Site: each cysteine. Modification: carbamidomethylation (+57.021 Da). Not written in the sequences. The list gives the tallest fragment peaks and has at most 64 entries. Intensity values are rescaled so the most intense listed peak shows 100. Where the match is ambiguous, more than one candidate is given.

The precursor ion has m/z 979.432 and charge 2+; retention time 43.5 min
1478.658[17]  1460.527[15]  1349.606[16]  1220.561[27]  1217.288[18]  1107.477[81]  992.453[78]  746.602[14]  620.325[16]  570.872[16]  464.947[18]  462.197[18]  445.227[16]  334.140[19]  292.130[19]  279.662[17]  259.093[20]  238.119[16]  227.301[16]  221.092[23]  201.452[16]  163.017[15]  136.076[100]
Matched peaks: y5 620.33, y9 992.45, y10 +D 1107.48, y11 +L 1220.56, y12 +E 1349.61, y13 +E 1478.66, b3-H2O 334.14, b5-H2O 462.20, int. YG 221.09, int. EE 259.09, int. YGA 292.13, Y immonium 136.08
Likeliest peptide: STYGAEELDGEADEESKK (confidence 0.90)
Modified residues: none | Molecular formula: C80H124N20O37 | Theoretical neutral mass: 1956.8436 Da | Share of listed intensity explained: 71% | Backbone bonds with an ion: 6 of 17 | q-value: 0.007 | Observed mass: 1956.849 Da

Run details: Digestion: trypsin. Source instrument: Q Exactive.